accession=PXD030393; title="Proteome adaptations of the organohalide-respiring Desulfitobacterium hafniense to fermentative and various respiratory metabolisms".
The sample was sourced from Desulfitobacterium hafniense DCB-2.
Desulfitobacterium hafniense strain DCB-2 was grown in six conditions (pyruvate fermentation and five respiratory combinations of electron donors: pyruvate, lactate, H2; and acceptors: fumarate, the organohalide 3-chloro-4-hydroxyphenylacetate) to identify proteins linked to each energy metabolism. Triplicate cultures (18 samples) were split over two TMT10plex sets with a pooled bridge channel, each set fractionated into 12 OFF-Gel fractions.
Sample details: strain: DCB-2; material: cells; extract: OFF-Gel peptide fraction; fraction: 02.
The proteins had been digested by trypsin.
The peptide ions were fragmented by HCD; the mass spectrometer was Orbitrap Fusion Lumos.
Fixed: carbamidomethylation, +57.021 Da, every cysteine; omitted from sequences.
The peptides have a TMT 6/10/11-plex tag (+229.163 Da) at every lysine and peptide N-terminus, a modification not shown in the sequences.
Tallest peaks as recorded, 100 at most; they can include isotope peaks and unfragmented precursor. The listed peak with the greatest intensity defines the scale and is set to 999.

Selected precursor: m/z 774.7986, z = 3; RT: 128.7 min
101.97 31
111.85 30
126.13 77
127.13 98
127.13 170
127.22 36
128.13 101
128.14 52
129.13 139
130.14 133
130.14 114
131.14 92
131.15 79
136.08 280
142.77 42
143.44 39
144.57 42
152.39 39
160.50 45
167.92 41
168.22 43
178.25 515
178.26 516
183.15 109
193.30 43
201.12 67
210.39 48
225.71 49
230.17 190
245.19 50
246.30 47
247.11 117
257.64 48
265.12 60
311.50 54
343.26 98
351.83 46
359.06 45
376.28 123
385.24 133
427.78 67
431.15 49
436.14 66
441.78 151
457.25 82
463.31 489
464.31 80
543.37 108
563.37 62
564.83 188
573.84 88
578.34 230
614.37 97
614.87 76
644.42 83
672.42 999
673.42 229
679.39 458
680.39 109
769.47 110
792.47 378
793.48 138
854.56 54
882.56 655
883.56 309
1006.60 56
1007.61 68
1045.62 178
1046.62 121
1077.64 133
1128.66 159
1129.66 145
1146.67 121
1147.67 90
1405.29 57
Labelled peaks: 376.28 (y1), 463.31 (y2), 578.34 (y3), 679.39 (y4), 792.47 (y5), 1006.60 (y7), 1077.64 (y8), 343.26 (b1), 543.37 (b3), 672.42 (b4), 769.47 (b5), 882.56 (b6), 1045.62 (b7), 1146.67 (b8), 1128.66 (b8-H2O), 644.42 (a4), 854.56 (a6), 201.12 (internal-VT), 247.11 (internal-YT-H2O), 265.12 (internal-YT), 136.08 (Y immonium), 230.17 (intact tag), 126.13 (reporter), 127.13 (reporter), 127.13 (reporter), 128.13 (reporter), 128.14 (reporter), 129.13 (reporter), 130.14 (reporter), 130.14 (reporter), 131.14 (reporter), 131.15 (reporter), 464.31 (y2 iso1), 673.42 (b4 iso1), 680.39 (y4 iso1), 793.48 (y5 iso1), 883.56 (b6 iso1), 1007.61 (y7 iso1), 1046.62 (b7 iso1), 1129.66 (b8-H2O iso1), 1147.67 (b8 iso1)
Leading candidate: IVTEPIYTVATLLTDSK, probability 99%
PTMs: only the fixed ones | Error: +10.3 ppm | Bonds covered: 14 of 16 | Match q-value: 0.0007 | Source protein: ABC-type phosphate transport system periplasmic component-like protein (Dhaf_1989, B8FRB3) | Observed mass: 2321.374 Da